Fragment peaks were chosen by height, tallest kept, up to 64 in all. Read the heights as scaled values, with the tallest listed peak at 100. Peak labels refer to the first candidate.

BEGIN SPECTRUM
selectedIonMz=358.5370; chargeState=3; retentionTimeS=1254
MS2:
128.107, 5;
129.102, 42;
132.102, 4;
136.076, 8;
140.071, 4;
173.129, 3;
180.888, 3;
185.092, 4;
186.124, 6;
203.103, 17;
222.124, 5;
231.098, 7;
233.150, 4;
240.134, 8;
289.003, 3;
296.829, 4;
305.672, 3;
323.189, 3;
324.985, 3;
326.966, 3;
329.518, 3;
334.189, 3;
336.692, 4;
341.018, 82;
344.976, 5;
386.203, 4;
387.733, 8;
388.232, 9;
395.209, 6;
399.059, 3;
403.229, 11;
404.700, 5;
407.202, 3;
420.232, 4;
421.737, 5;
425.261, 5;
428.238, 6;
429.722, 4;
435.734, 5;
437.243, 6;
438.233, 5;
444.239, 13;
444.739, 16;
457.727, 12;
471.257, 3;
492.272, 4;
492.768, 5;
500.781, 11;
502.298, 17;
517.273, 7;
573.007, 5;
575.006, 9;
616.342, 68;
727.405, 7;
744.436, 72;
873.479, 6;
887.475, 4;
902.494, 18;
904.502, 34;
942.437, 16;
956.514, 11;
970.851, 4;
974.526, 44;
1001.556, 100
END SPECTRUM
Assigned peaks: y6 744.436, y5 616.342, y8 974.526, y4 502.298, y3 403.229, b8 956.514, y6-NH3 727.405, y7-H2O^2+ 428.238, y7^2+ 437.243, y7 873.479, y3-NH3 386.203, a2 173.129, int. EKNV 471.257
Peptide: VTEKNVREV
Estimated probability: 99%
Not ruled out: none found
Formula: C45H80N14O16
Theoretical neutral mass: 1072.5877 Da
Precursor mass error: +1.4 ppm
Matched intensity: 32%
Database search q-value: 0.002
From protein: Caspase recruitment domain-containing protein 10 (CARD10, Q9BWT7)
Residues: 946-954
Residues the ladder does not order: R7-E8

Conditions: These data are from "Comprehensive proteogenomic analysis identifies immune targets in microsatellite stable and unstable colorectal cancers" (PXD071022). Taxon: Homo sapiens. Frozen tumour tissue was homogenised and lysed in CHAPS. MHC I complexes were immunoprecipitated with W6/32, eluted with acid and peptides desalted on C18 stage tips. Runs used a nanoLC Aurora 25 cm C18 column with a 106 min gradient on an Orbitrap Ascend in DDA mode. The sample: material: primary tumor tissue (colon); clinical group: mucinous adenocarcinoma; extract: HLA class I peptides (W6/32 immunoprecipitation). These are peptides measured without any protease digest. Mass spectrometer: Orbitrap Ascend.